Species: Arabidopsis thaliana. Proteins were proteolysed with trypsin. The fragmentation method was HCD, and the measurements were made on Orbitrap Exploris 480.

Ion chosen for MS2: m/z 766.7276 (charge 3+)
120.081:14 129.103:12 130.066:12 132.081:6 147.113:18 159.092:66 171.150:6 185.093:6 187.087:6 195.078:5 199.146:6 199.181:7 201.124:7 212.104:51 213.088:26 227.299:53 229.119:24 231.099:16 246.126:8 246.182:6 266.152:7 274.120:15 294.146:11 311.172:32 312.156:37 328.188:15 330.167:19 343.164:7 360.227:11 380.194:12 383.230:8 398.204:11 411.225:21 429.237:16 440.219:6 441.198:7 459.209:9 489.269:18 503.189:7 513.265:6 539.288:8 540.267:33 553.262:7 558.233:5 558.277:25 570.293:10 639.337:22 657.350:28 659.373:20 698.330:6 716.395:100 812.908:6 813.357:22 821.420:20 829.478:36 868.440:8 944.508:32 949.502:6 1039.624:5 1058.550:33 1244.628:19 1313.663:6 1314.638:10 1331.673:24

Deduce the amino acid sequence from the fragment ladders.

A neutral mass of 2297.161 Da follows from the precursor at m/z 766.7276 with charge 3+.

y series, read from the C-terminus, beginning at water plus a proton (19.018):
y1 147.113: +128.095 = K
y2 246.182: +99.069 = V
y3 360.227: +114.045 = N
y4 489.269: +129.042 = E
y6 659.373: +170.104 = a mass that would fit A + V, or G + L/I
y7 716.395: +57.022 = G
y8 829.478: +113.083 = L/I
y9 944.508: +115.030 = D
y10 1058.550: +114.042 = N
y11 1244.628: +186.078 = W
y12 1331.673: +87.045 = S
From: last y ion; to: whole peptide (MH+); difference: 966.50 = a gap of unknown composition

b-ion series, N-terminus onward, starting at 1.007 (a proton):
b2 231.099: +230.092 = a mass that would fit E + T, or M + V
b3 330.167: +99.068 = V
b4 429.237: +99.070 = V
b5 558.277: +129.040 = E
b6 657.350: +99.073 = V
b8 868.440: +211.090 = a mass that would fit N + P

Between the cleavages of b 868.440 and y 1331.673, by the precursor mass: 99.06 = V

So far the sequence reads <230.092>VVEV<211.090>VSWNDLG<170.104>ENVK, with masses in place of the unread parts. L is written for L/I.

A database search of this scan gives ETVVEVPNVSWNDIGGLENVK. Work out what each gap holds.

230.092 Da is ET, whose residues add up to 230.090.
211.090 Da is PN, whose residues add up to 211.096.
170.104 Da is GL, whose residues add up to 170.106.
The peptide's calculated mass is 2297.154 Da.

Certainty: very strong, 99%
Ion assignments:
y1-H2O 129.103
y1 147.113
imm(W) 159.092
internal VV-CO 171.150
internal VV 199.146
internal TV 201.124
internal PN 212.104
b2-H2O 213.088
internal VE 229.119
b2 231.099
internal SW-CO 246.126
y2 246.182
internal SW 274.120
internal VPN 311.172
b3-H2O 312.156
internal VVE 328.188
b3 330.167
internal NDI 343.164
y3 360.227
internal PNVS 398.204
b4-H2O 411.225
b4 429.237
internal EVPN 440.219
y4 489.269
internal SWND 503.189
b5-H2O 540.267
b5 558.277
b6-H2O 639.337
b6 657.350
y6 659.373
internal PNVSWN 698.330
y7 716.395
y15-NH3++ 812.908
y15++ 821.420
y8 829.478
b8 868.440
y9 944.508
b9-H2O 949.502
y10 1058.550
y11 1244.628
y12-H2O 1313.663
y12-NH3 1314.638
y12 1331.673